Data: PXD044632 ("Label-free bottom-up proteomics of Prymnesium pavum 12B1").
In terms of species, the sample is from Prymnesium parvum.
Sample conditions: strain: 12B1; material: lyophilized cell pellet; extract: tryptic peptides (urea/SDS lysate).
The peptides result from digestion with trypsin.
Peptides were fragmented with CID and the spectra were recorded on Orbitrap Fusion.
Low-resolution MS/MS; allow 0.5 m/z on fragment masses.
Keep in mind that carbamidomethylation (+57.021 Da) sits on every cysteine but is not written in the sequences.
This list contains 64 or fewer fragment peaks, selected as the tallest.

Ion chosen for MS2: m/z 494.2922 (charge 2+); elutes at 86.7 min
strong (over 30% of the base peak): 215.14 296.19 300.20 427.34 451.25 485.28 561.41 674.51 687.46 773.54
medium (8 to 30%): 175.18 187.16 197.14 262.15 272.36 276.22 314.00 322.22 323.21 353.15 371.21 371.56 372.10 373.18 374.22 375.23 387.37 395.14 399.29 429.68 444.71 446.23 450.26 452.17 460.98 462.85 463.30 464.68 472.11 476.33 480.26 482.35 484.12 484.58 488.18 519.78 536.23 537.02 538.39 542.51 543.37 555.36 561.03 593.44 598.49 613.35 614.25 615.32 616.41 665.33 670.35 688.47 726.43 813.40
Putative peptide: LTVLDALSR
Probability correct: 0.99
Mods: none | Formula: C43H78N12O14 | Monoisotopic mass: 986.5760 Da | Error: -6.3 ppm | Explained intensity: 39% | Source protein: folate gamma-glutamyl hydrolase (AB1Y20_004141, A0AB34J6L6) | Residues: 178-186 | Order not fixed by the main ion series: L1-T2
Fragment matches: 175.18 y1 | 262.15 y2 | 446.23 y4 | 561.41 y5 | 674.51 y6 | 773.54 y7 | 215.14 b2 | 427.34 b4 | 613.35 b6 | 726.43 b7 | 543.37 y5-H2O | 197.14 b2-H2O | 296.19 b3-H2O | 187.16 a2 | 485.28 precursor-H2O^2+